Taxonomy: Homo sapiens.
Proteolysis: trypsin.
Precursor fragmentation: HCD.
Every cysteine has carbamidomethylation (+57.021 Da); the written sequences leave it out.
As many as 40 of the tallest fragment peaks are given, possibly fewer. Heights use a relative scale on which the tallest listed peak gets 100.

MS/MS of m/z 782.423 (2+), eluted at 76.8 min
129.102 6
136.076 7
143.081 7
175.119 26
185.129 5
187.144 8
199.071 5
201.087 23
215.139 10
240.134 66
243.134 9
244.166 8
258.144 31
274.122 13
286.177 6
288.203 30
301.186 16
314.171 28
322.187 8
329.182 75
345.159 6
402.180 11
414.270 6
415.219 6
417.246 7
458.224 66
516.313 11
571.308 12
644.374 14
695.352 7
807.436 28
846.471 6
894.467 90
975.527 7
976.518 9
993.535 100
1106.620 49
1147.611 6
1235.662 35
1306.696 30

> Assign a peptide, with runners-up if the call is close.
- [+43.0058]-TIAEIVSYQVELR	0.99

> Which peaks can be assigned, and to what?
136.076 [imm Y]; 175.119 [y1]; 185.129 [IA internal]; 201.087 [AE internal]; 215.139 [EI-CO internal]; 240.134 [b2-H2O]; 243.134 [EI internal]; 258.144 [b2]; 288.203 [y2]; 301.186 [a3]; 314.171 [IAE internal]; 329.182 [b3]; 417.246 [y3]; 458.224 [b4]; 516.313 [y4]; 571.308 [b5]; 644.374 [y5]; 807.436 [y6]; 894.467 [y7]; 975.527 [y8-H2O]; 976.518 [y8-NH3]; 993.535 [y8]; 1106.620 [y9]; 1235.662 [y10]; 1306.696 [y11]

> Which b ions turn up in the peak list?
b2, b3, b4 and b5.

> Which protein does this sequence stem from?
Nesprin-2 (SYNE2, Q8WXH0), residues 3943 to 3955.

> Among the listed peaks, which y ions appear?
y1, y2, y3, y4, y5, y6, y7, y8, y9, y10 and y11.

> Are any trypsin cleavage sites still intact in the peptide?
Count: 0.